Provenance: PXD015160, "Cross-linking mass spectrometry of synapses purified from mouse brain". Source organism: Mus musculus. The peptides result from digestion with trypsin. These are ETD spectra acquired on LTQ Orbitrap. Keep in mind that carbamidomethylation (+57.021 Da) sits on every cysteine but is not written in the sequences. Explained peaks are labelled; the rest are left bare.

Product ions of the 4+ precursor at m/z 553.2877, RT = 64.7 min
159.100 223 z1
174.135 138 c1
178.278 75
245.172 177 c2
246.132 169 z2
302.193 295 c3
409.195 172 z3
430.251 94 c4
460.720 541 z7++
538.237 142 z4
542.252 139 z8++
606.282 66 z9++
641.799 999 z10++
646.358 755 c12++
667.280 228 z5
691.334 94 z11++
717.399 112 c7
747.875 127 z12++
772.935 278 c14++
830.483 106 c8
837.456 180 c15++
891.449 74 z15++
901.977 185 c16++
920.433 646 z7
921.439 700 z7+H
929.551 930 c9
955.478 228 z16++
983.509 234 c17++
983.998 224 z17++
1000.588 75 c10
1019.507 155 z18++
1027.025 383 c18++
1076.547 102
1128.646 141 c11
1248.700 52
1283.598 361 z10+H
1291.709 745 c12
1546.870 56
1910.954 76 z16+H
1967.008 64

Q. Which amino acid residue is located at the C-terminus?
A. It is arginine (R).

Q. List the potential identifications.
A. RAGQSVTIVAQYRPEEYSR - 0.99

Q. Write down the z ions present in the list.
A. z1, z2, z3, z4, z5, z7, z8, z9, z10, z11, z12, z15, z16, z17 and z18.

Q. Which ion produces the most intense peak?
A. The peak at m/z 641.799 is assigned to z10++, which represents the last 10 residues (AQYRPEEYSR), charge 2+.